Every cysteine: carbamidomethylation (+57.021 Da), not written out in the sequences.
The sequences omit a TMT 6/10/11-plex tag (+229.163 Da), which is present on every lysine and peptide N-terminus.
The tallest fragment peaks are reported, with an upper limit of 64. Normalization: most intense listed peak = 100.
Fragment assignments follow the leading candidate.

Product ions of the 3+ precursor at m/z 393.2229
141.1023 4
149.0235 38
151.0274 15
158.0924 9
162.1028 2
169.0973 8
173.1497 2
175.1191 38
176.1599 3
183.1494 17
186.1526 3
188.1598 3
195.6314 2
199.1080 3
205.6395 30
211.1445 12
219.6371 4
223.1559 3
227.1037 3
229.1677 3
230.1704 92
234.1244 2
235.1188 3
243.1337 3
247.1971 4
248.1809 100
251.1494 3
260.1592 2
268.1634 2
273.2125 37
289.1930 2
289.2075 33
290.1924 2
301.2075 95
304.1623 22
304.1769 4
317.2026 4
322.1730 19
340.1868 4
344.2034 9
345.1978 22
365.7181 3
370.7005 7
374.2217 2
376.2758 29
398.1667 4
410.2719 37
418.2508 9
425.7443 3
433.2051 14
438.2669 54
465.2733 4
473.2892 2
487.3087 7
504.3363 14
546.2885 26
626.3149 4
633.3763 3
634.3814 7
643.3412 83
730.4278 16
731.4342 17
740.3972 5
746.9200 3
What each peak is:
y1	175.1191
y2	304.1623
y3	433.2051
y4	546.2885
y5	643.3412
y5²⁺	322.1730
y6	740.3972
y6²⁺	370.7005
b1	301.2075
b2	438.2669
b2²⁺	219.6371
b3²⁺	268.1634
y1-NH3	158.0924
y5-NH3	626.3149
a1	273.2125
a2	410.2719
internal PL-CO	183.1494
internal PL	211.1445
internal HP	235.1188
internal LE	243.1337
internal PLE	340.1868
intact tag	230.1704
Proposed sequence: AHPPLEER, 99%
Mods: only the fixed ones | Backbone bonds with an ion: 7 of 7 | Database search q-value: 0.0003 | Protein match: Protein N-terminal asparagine amidohydrolase (NTAN1, Q96AB6) | Protein positions: 22-29 | Species: Homo sapiens | Stretches of unproven order: none

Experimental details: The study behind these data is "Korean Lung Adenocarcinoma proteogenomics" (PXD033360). Organism: Homo sapiens. Experimental condition: material: lung tissue; clinical group: never-smoker lung adenocarcinoma without EGFR or ALK alteration; extract: tryptic peptides, high-pH reversed-phase fraction, global proteome; fraction: 19. Cleavage enzyme: trypsin. The mass spectrometer used was Q Exactive, with HCD as the fragmentation method.